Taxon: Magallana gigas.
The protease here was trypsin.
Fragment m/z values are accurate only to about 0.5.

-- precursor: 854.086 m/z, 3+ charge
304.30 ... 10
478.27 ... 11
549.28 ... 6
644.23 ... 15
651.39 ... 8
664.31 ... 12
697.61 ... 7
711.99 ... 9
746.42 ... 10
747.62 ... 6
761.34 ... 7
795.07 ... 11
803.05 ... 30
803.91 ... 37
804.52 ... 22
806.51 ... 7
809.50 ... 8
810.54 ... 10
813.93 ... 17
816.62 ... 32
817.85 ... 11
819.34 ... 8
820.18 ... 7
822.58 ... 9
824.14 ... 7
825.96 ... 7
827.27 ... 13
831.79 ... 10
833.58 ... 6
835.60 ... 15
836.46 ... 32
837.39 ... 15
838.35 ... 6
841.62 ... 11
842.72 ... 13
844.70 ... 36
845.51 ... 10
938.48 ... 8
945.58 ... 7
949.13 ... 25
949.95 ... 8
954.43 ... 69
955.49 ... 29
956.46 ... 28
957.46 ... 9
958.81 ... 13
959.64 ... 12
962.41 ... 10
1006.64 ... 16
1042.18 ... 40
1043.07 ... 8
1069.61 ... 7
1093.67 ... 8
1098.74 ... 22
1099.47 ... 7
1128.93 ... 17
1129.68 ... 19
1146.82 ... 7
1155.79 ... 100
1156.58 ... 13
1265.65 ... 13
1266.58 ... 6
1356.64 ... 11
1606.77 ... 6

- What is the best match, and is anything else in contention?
  IHNLADYEPNKPVDPNVGPADER 0.99

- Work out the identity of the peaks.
  304.30 -> y2, 644.23 -> y6, 954.43 -> y9, 1069.61 -> y10, 1265.65 -> y12, 697.61 -> y13(2+), 803.05 -> y15(2+), 949.13 -> y17(2+), 1006.64 -> y18(2+), 1042.18 -> y19(2+), 1098.74 -> y20(2+), 1155.79 -> y21(2+), 816.62 -> y22(3+), 478.27 -> b4, 549.28 -> b5, 664.31 -> b6, 827.27 -> b7, 746.42 -> b13(2+), 1606.77 -> b14, 803.91 -> b14(2+), 958.81 -> b17(2+), 1128.93 -> b21(2+), 809.50 -> b7-H2O, 938.48 -> b8-H2O, 795.07 -> b14-H2O(2+), 955.49 -> y9 13C, 1266.58 -> y12 13C

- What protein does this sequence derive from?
  C2 domain-containing protein (A0A8W8J0S9), residues 1783 to 1805; number of other genes with the same peptide: 7.

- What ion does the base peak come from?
  m/z 1155.79 corresponds to y21(2+), i.e. the last 21 residues (NLADYEPNKPVDPNVGPADER), charge 2+.

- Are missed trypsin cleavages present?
  No.

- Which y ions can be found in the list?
  y2, y6, y9, y10, y12, y13, y15, y17, y18, y19, y20, y21 and y22.